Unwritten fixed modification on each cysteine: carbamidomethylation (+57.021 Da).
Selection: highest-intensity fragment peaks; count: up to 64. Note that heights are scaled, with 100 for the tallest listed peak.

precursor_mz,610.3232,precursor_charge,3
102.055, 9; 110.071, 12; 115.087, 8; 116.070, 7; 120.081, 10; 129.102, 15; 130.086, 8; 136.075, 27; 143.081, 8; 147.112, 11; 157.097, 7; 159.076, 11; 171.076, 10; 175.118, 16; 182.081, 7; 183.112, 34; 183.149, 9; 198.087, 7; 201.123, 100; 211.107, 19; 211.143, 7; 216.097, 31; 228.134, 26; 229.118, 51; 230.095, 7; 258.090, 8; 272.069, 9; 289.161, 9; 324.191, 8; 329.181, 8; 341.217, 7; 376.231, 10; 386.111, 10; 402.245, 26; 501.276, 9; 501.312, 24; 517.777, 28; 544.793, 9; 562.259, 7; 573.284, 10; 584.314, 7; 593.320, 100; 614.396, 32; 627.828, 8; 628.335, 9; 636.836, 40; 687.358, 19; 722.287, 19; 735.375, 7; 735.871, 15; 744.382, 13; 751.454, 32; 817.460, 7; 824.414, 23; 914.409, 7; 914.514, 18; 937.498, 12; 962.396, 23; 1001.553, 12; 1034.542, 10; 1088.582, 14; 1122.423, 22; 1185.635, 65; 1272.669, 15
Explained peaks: 102.055 is a1 | 110.071 is immonium H | 136.075 is immonium Y | 175.118 is y1 | 198.087 is int. NT-H2O | 201.123 is a2 | 211.107 is b2-H2O | 216.097 is int. NT | 228.134 is int. LN | 229.118 is b2 | 289.161 is y2 | 324.191 is b3-H2O | 329.181 is int. LNT | 376.231 is y6++ | 402.245 is y3 | 501.276 is y8++ | 501.312 is y4 | 544.793 is y9++ | 584.314 is y10-H2O++ | 593.320 is y10++ | 614.396 is y5 | 627.828 is y11-H2O++ | 628.335 is y11-H2O++ 13C | 636.836 is y11++ | 687.358 is y12++ | 735.375 is y13-H2O++ | 735.871 is y13-NH3++ | 744.382 is y13++ | 751.454 is y6 | 914.514 is y7 | 1001.553 is y8 | 1088.582 is y9 | 1185.635 is y10 | 1272.669 is y11
Top hit: EVLNTSPSSYHLVLNR, 0.99
PTMs: none
Formula: C80H129N23O26
Precursor mass error: -0.1 ppm
Explained intensity: 69%

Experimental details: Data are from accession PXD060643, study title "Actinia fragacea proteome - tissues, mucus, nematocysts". This one is from Actinia fragacea. Experimental condition: material: nematocysts; extract: SDT buffer protein extract, trypsin digest. Digestion enzyme: trypsin. Instrument for these spectra: Q Exactive HF.